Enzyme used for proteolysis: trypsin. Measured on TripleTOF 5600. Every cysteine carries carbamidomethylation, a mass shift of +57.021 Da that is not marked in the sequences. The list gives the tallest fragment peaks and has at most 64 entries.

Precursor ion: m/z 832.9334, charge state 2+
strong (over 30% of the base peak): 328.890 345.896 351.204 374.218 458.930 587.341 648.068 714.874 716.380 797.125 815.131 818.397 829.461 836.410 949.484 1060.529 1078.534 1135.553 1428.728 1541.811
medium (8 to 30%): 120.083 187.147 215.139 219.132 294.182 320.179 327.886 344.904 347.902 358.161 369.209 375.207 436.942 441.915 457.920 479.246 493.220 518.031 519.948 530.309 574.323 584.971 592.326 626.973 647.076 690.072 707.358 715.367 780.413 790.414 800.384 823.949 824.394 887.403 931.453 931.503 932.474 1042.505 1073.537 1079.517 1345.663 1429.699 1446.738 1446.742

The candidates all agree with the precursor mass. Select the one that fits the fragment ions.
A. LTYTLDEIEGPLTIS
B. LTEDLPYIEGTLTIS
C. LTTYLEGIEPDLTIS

Option A. Ion types: b and y; matched: 17 for A, 5 for B and 8 for C.

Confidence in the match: confident
Annotated peaks: 1541.811: b14-H2O | 587.341: y6 | 1078.534: b9 | 836.410: b7 | 1428.728: b13-H2O | 949.484: b8 | 818.397: b7-H2O | 1135.553: b10 | 1060.529: b9-H2O | 829.461: y8 | 716.380: y7 | 592.326: b5 | 219.132: y2 | 215.139: b2 | 530.309: y5 | 707.358: b6 | 369.209: internal GPLT | 574.323: b5-H2O | 1345.663: b12 | 1446.738: b13 | 320.179: y3 | 358.161: internal LDE | 479.246: b4 | 1073.537: y10 | 187.147: a2